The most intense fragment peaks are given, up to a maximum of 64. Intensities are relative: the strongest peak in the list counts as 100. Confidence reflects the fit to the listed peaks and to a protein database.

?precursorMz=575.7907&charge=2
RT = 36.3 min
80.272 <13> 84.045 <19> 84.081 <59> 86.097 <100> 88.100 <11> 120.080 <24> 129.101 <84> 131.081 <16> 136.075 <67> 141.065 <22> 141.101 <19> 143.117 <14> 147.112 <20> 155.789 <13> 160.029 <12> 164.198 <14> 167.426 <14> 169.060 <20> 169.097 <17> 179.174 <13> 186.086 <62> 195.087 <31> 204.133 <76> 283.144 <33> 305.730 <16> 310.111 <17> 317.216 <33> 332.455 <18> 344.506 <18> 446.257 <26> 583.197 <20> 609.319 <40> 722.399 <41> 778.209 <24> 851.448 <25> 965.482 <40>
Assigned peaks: imm. E-H2O = 84.05, imm. K-NH3 = 84.08, imm. L/I = 86.10, y1-H2O = 129.10, imm. Y = 136.08, y1 = 147.11, b2-NH3 = 169.06, b2 = 186.09, y3 = 446.26, y4 = 609.32, y5 = 722.40, y6 = 851.45, y7 = 965.48
Proposed peptides:
* ANNELYE[+57.0215]LK (about even, 40%)
Observed mass: 1149.567 Da

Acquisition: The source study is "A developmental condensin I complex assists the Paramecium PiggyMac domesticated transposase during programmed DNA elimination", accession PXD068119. Sampled organism(s): Paramecium tetraurelia. The study asks how the Paramecium PiggyMac (Pgm) domesticated transposase and its PgmL partners are targeted during programmed DNA elimination. Proximity labelling proteomes of Pgm and PgmL4a revealed condensin I subunits, and immunoprecipitations of a developmental condensin tested its physical links to the cleavage machinery. Enzyme: trypsin. The spectra were recorded on timsTOF Pro 2.